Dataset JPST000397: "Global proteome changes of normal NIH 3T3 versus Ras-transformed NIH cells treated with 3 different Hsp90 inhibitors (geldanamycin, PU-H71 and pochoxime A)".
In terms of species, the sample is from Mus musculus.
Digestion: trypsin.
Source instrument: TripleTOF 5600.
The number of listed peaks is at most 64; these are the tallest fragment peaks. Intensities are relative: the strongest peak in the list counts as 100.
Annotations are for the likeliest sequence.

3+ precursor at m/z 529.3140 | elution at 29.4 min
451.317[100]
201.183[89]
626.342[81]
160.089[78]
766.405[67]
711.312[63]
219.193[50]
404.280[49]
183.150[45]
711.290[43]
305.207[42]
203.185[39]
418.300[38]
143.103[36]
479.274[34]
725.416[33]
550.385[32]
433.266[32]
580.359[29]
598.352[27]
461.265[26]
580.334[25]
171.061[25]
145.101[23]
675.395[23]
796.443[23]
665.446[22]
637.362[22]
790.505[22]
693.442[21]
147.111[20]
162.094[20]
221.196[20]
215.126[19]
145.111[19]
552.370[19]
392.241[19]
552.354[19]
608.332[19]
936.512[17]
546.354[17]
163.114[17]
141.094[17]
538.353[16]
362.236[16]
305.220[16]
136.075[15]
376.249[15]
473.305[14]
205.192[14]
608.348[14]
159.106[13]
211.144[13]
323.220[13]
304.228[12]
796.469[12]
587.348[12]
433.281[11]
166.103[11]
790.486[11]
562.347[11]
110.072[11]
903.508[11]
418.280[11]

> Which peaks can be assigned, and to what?
y1 +K(itraq8) = 451.317; y2 +E = 580.359; y3 +L = 693.442; y4 +P = 790.505; b1 +(itraq8)-S = 392.241; b2 +S = 479.274; b3 +F = 626.342; b4 +V = 725.416; b5 +A = 796.443; y2-H2O = 562.347; b2-H2O = 461.265; b3-H2O = 608.332; a3 = 598.352

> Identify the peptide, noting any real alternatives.
#1 (itraq8)-SSFVAPLEK(itraq8): 99%